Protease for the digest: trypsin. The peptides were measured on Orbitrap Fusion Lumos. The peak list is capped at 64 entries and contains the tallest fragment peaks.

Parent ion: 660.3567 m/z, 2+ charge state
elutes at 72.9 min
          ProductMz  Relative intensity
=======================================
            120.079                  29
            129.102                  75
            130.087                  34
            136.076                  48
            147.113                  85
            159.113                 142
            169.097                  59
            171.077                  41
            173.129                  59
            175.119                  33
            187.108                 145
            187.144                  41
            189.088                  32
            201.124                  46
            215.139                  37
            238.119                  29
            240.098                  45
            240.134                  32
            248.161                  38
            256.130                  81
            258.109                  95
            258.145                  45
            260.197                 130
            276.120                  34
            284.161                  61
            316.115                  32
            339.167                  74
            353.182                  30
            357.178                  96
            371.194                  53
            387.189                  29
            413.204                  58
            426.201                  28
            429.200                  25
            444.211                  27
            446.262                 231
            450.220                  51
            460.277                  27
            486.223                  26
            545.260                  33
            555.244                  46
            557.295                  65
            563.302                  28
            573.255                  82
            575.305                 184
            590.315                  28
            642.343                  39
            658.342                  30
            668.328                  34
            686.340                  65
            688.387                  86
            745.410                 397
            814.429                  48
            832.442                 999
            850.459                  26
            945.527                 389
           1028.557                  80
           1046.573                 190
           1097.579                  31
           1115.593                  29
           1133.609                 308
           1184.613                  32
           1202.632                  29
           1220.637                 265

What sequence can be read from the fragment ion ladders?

From precursor m/z 660.3567 and charge 2+, the neutral mass comes to 1318.699 Da.

From a start of water plus a proton (19.018), the y ions read from the C-terminal end:
y1 147.113: +128.095 = K
y2 260.197: +113.084 = L/I
y ion 446.262: +186.065 = a gap, perhaps W, or A + D, or E + G
y ion 688.387: +242.125 = a gap, perhaps E + L/I, or K + N
y ion 832.442: +144.055 = a gap, perhaps G + S
y ion 945.527: +113.085 = L/I
y ion 1046.573: +101.046 = T
y ion 1133.609: +87.036 = S
y ion 1220.637: +87.028 = S
From the last y ion to the intact peptide (MH+): 99.07 = V

b ions: N-terminus first, starting mass one proton (1.007):
b2 187.108: +186.101 = a gap, perhaps S + V
b ion 575.305: +388.197 = residues left unassigned
b ion 745.410: +170.105 = a gap, perhaps A + V, or G + L/I

The complement of y 832.442 lies 87.03 from b 575.305: S
The complement of y 688.387 lies 57.02 from b 575.305: G
The complement of y 688.387 lies 113.08 from b 745.410: L/I
The complement of y 446.262 lies 129.04 from b 745.410: E

What the steps support is VSSTLSGLE[186.065 Da]LK; they leave the rest open. Any L could be I.

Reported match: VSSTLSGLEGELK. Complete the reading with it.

GE weighs 186.064, for the gap of 186.065.
Its calculated mass is 1318.698 Da, and the precursor gives 1318.699.

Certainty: firm
Fragment matches: 147.11 -> y1, 260.20 -> y2, 446.26 -> y4, 688.39 -> y6, 832.44 -> y8, 945.53 -> y9, 1046.57 -> y10, 1133.61 -> y11, 1220.64 -> y12, 187.11 -> b2, 575.31 -> b6, 745.41 -> b8, 129.10 -> y1-H2O, 130.09 -> y1-NH3, 814.43 -> y8-H2O, 1028.56 -> y10-H2O, 1115.59 -> y11-H2O, 1202.63 -> y12-H2O, 169.10 -> b2-H2O, 256.13 -> b3-H2O, 357.18 -> b4-H2O, 557.30 -> b6-H2O, 159.11 -> a2, 171.08 -> int. ST-H2O, 173.13 -> int. LS-CO, 187.14 -> int. TL-CO, 189.09 -> int. ST, 201.12 -> int. LS, 215.14 -> int. TL, 240.13 -> int. LSG-H2O, 258.11 -> int. SST-H2O, 258.15 -> int. LSG, 276.12 -> int. SST, 316.12 -> int. EGE, 387.19 -> int. SGLE, 429.20 -> int. LEGE